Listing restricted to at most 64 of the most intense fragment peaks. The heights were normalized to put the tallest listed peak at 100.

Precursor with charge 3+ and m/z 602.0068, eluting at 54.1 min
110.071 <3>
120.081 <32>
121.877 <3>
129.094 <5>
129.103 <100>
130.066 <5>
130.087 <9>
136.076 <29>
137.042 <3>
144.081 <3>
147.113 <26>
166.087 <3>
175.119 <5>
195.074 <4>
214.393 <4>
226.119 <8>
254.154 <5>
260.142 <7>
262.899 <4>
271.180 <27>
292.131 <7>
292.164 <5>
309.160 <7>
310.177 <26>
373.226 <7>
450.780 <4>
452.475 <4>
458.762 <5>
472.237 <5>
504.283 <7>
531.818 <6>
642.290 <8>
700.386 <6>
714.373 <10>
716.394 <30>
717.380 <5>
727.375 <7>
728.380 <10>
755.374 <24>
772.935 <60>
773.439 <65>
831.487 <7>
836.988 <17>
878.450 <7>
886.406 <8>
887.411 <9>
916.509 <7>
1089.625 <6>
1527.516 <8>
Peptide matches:
#1 MKLVLRWYLSGFYK	fairly high
Elemental formula: C89H134N20O18S
Calculated monoisotopic mass: 1802.9906 Da
Mass error: +4.4 ppm
Intensity explained: 63%
Neutral mass: 1802.999 Da
Order not fixed by the main ion series: V4-F12
Assignments: imm(F) = 120.081 | y1-H2O = 129.103 | y1-NH3 = 130.087 | imm(Y) = 136.076 | y1 = 147.113 | b2 = 260.142 | int SGF = 292.131 | y2-H2O = 292.164 | y2 = 310.177 | b3 = 373.226 | y11++ = 716.394 | y12++ = 772.935 | y12++ isotope = 773.439 | y13++ = 836.988

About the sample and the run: Sample origin: Homo sapiens. Enzyme used for proteolysis: trypsin. MS2 fragmentation method: HCD.